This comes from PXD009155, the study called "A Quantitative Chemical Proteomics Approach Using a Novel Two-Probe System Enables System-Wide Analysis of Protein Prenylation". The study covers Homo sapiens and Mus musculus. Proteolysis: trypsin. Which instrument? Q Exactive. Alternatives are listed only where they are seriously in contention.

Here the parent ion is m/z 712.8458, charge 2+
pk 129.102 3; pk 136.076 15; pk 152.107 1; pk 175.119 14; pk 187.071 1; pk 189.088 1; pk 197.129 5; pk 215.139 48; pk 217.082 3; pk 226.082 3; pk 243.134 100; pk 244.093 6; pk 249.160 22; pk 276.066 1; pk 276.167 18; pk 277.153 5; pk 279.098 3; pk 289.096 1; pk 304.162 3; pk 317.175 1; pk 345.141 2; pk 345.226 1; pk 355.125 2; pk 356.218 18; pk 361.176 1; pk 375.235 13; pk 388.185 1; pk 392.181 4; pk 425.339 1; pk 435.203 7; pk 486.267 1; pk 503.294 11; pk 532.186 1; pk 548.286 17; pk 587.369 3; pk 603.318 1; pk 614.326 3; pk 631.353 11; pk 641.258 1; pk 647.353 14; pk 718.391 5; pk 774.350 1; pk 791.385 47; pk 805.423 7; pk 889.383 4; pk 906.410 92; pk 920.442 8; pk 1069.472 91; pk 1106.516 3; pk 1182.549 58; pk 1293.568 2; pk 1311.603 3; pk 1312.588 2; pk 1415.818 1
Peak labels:
y1 175.119
y2 276.167
y3 375.235
y4 503.294
y5 631.353
y6 791.385
y7 906.410
y8 1069.472
y9 1182.549
y10 1311.603
b2 243.134
b3 356.218
y4-NH3 486.267
y5-NH3 614.326
y6-NH3 774.350
y7-NH3 889.383
a2 215.139
int(LY-CO) 249.160
int(DC(+57.02)) 276.066
int(LY) 277.153
int(YD) 279.098
int(C(+57.02)Q) 289.096
int(LYD) 392.181
int(DC(+57.02)QQ) 532.186
imm(Y) 136.076
Candidate: LELYDC(+57.02)QQVTR
Assignment confidence: high, 99%
Mods: carbamidomethylation on C6
Chemical formula: C60H97N17O21S
Monoisotopic mass: 1423.6766 Da
Mass error: +0.3 ppm
Explained intensity: 84%
Bonds covered: 10 of 10
Precursor neutral mass: 1423.677 Da